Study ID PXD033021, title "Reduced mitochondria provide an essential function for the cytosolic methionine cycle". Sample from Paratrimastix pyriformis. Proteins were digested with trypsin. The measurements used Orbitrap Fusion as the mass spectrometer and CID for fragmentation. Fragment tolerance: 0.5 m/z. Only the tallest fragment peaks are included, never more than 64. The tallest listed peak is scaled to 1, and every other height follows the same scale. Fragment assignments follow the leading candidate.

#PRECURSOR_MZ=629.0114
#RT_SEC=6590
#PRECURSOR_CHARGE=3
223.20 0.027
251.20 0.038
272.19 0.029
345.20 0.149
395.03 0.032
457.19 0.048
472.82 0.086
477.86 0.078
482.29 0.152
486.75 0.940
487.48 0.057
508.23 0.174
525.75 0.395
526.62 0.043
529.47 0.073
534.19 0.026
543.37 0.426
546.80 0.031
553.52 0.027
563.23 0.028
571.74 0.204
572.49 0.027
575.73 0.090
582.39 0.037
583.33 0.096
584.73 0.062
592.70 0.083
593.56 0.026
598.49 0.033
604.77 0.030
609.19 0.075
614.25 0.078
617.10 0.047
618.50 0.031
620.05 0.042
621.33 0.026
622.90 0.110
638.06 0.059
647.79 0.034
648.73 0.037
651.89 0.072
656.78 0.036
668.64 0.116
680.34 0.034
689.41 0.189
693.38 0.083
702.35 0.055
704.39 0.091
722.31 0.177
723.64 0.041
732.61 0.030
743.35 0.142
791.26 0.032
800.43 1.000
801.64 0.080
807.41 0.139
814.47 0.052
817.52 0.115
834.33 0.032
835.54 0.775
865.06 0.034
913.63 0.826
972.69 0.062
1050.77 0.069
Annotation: y7 800.43, b6++ 486.75, y8 913.63, b5 835.54, b7++ 543.37, y9++ 525.75, b8++ 571.74, y12++ 689.41, b4 722.31, b2 508.23, y4 482.29, y6 743.35, b12++ 807.41, b5-H2O 817.52, precursor-H2O+++ 622.90, y5 583.33, b4-H2O 704.39, b10-H2O++ 693.38, b9++ 651.89, b10++ 702.35, y8++ 457.19, y10++ 582.39, y2 272.19, b3 621.33
Best candidate: [TMT6plex]-YDLTIHLGC[Carbamidomethyl]TPLPR
Certainty: 99%
Chemical formula: C82[13C]4H138N21[15N]O23S; Theoretical neutral mass: 1884.0130 Da; Precursor mass error: -0.4 ppm; Matched intensity: 75%; Bonds covered: 10 of 13; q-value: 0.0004; Order not shown by the fragments: Y1-D2, P11-L12, P13-R14